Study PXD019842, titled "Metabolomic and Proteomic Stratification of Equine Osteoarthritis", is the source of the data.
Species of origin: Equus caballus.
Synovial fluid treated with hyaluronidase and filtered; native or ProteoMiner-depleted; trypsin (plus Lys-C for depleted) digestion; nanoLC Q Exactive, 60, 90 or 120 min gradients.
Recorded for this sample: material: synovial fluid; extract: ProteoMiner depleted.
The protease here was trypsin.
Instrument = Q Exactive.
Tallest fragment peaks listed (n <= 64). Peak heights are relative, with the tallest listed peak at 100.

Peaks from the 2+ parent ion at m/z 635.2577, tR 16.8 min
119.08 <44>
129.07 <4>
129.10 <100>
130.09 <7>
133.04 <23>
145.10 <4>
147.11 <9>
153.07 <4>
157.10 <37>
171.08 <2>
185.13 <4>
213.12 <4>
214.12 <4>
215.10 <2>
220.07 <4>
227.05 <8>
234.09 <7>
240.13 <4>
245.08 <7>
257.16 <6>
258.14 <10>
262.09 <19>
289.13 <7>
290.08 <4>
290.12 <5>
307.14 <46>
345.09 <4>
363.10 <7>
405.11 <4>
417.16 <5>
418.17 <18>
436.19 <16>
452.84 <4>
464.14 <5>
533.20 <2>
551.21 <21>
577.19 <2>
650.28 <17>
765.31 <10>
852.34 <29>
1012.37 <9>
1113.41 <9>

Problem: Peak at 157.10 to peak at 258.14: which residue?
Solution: Between the peaks lies a gap of 101.04, matching threonine (T), for which the residue mass is 101.05.

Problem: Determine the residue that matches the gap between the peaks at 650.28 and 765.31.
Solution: With a residue mass of 115.03, aspartate (D) matches the gap of 115.03.

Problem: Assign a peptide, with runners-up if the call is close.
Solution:
* GVTC(+57.02)SDVDEC(+57.02)K, 0.99

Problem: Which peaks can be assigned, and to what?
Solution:
a(2): 129.10
y(2): 307.14
b(2): 157.10
y(7): 852.34
imm(C(cam)): 133.04
y(4): 551.21
int. TC(+57.02): 262.09
b(4): 418.17
y(5): 650.28
y(3): 436.19
b(3): 258.14
y(6): 765.31
y(8): 1012.37
y(1): 147.11
y(9): 1113.41
int. TC(+57.02)-CO: 234.09
y(1)-NH3: 130.09
y(2)-H2O: 289.13
int. C(+57.02)SD: 363.10
int. DE: 245.08
int. TC(+57.02)SD: 464.14
y(2)-NH3: 290.12
int. SDVD: 417.16
int. C(+57.02)SD-H2O: 345.09
int. DEC(+57.02): 405.11
b(3)-H2O: 240.13
int. EC(+57.02): 290.08
y(4)-H2O: 533.20
int. DV: 215.10

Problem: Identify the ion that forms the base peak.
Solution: Peak at m/z 129.10, assigned a(2): the first 2 residues (GV), charge 1+, minus CO.

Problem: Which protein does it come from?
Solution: Thrombospondin-4 (THBS4, F7E0P3), residues 321 to 331.

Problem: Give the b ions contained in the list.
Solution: b2, b3 and b4.